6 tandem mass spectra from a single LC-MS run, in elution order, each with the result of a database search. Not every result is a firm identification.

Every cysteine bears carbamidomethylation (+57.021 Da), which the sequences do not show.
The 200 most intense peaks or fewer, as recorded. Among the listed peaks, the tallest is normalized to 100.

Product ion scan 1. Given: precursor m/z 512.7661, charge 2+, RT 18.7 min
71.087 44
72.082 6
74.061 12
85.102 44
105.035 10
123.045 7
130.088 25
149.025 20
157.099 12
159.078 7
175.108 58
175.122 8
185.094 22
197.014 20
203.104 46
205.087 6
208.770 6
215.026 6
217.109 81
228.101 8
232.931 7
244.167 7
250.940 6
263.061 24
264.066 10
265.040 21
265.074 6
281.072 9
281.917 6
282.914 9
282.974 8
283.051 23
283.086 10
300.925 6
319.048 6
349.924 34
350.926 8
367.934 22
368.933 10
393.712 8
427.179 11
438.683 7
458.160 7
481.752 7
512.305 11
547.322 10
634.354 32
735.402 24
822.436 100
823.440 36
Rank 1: TTSTSSATLR
Confidence in the match: 90%
Elemental formula: C40H73N13O18 | Precursor mass error: -2.0 ppm | Intensity explained: 37% | Observed mass: 1023.518 Da
Peak annotations: 175.122 y1, 547.322 y5, 634.354 y6, 735.402 y7, 822.436 y8, 203.104 b2, 185.094 b2-H2O, 74.061 a1, 175.108 a2, 823.440 y8 isotope

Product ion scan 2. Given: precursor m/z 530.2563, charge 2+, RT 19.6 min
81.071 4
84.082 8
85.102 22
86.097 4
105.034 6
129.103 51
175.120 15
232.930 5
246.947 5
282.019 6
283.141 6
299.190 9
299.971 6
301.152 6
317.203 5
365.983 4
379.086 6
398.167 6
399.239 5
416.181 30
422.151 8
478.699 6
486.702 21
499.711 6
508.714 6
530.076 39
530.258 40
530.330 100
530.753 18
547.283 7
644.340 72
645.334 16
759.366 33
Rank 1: DGKDPVSGER
Confidence in the match: 90%
Elemental formula: C42H70N14O18 | Precursor mass error: -1.1 ppm | Intensity explained: 38% | Observed mass: 1058.498 Da
Peak annotations: 175.120 y1, 547.283 y5, 644.340 y6, 759.366 y7, 301.152 b3, 416.181 b4, 283.141 b3-H2O, 398.167 b4-H2O, 530.258 precursor++, 84.082 imm K-NH3

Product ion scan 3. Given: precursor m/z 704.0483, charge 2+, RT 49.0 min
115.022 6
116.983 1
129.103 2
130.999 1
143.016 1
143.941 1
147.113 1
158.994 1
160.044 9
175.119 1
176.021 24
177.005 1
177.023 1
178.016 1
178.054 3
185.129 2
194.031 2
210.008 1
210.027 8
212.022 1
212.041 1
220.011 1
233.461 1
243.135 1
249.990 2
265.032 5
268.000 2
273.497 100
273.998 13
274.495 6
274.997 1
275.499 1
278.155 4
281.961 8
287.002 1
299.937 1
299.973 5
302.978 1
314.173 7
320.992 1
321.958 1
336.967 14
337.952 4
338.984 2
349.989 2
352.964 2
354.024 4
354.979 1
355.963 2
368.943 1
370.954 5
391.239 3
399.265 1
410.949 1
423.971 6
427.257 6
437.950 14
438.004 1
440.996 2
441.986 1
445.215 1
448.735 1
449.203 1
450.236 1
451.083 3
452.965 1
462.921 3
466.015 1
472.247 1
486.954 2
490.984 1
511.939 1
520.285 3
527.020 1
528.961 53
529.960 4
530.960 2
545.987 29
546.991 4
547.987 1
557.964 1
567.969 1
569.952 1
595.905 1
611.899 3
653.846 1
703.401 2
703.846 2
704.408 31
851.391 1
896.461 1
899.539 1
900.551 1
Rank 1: not identified
Observed mass: 1406.082 Da

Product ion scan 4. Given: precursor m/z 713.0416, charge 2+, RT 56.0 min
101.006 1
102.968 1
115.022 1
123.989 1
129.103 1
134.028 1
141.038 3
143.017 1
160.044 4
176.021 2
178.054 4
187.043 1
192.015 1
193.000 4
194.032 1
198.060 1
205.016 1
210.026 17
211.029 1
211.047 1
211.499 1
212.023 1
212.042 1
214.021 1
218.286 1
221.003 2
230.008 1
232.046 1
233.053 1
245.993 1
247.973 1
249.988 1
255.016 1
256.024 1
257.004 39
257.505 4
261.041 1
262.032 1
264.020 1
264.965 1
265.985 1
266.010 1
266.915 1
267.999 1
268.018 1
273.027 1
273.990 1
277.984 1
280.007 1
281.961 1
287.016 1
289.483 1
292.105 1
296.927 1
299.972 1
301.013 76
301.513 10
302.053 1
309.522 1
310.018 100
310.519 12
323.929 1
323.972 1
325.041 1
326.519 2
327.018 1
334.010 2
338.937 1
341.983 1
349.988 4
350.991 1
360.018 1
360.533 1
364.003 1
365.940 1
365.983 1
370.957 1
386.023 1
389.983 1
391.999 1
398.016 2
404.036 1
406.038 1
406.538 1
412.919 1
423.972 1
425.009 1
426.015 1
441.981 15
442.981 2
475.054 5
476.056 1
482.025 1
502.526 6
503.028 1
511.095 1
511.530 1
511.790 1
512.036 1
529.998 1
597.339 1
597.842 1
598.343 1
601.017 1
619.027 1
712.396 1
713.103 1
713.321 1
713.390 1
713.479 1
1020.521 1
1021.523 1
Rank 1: no confident match
Observed mass: 1424.069 Da

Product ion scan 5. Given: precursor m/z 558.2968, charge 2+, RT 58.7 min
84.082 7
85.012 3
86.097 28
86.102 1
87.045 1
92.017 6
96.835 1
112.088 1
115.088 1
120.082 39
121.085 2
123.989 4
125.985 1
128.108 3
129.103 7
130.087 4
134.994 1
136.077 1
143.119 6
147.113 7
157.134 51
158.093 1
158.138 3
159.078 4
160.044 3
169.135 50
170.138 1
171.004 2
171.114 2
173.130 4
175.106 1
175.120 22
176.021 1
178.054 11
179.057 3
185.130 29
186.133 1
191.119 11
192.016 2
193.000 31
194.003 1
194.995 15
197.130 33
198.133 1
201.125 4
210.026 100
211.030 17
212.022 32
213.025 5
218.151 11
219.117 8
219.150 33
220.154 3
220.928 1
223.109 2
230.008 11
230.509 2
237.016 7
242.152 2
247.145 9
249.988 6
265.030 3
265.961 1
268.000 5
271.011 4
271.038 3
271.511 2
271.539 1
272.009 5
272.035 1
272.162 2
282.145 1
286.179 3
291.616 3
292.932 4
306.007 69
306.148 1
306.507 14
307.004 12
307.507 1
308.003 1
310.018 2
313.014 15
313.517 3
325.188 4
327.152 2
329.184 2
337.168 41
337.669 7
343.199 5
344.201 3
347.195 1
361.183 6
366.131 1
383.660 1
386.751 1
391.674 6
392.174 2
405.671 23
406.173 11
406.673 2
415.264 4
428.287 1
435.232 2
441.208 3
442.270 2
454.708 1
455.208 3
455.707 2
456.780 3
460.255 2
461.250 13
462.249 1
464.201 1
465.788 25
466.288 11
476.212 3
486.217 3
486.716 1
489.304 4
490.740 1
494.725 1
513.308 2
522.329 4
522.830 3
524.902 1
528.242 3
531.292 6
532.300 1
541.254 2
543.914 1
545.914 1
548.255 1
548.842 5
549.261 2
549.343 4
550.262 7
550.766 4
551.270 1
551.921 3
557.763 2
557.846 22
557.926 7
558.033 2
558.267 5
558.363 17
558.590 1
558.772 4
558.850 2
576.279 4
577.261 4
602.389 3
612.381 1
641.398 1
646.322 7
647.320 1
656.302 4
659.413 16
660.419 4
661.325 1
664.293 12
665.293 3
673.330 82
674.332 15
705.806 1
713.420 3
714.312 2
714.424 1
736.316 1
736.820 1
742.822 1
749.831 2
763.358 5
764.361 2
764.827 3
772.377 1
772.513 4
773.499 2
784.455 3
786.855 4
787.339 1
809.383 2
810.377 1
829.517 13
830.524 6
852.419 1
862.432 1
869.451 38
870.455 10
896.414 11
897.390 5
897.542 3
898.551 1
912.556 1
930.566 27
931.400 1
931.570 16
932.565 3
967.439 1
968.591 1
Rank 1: FVPVPDANTR
Confidence in the match: 65%
Competing matches: another sequence or form, probability 35%
Observed mass: 1114.579 Da
Peak annotations: 175.120 y1, 461.250 y4, 576.279 y5, 673.330 y6, 337.168 y6++, 869.451 y8, 435.232 y8++, 247.145 b2, 158.093 y1-NH3, 656.302 y6-NH3, 852.419 y8-NH3, 219.150 a2, 112.088 imm R-NH3, 120.082 imm F, 121.085 imm F isotope, 220.154 a2 isotope, 337.669 y6++ isotope, 462.249 y4 isotope, 674.332 y6 isotope, 870.455 y8 isotope

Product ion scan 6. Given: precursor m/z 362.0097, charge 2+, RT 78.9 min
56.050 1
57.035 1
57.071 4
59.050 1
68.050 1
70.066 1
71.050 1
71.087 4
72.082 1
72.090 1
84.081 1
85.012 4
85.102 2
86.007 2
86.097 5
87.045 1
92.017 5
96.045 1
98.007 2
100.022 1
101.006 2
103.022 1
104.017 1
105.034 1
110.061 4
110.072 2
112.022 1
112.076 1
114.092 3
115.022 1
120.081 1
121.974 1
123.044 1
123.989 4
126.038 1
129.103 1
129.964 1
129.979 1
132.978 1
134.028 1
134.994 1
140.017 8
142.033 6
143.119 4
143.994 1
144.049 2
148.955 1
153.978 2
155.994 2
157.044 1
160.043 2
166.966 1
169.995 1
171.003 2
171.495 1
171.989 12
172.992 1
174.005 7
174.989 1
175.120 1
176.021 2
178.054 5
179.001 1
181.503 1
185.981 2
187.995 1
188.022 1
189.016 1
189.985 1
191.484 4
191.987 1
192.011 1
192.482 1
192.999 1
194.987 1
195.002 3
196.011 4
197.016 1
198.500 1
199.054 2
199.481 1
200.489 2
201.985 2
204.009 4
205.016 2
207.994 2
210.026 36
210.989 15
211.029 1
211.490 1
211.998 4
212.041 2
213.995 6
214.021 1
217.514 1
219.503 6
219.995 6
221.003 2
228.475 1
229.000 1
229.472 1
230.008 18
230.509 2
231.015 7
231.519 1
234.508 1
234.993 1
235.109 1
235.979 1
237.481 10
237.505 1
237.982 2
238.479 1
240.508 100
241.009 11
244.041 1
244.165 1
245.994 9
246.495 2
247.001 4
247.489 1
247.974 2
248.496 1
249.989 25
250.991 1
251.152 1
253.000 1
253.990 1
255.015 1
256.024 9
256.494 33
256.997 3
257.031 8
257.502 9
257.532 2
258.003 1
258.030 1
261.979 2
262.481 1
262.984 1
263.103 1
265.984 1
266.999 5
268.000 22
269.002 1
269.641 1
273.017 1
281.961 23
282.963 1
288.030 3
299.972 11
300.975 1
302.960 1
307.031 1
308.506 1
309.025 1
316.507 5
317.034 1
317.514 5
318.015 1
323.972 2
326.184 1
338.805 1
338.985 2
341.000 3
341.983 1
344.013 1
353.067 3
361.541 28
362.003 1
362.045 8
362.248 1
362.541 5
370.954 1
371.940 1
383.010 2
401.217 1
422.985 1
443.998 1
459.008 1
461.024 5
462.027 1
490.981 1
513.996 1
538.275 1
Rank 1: no peptide assigned
Observed mass: 722.005 Da

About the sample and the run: Proteolysis was carried out with trypsin. For these measurements the instrument was Q Exactive.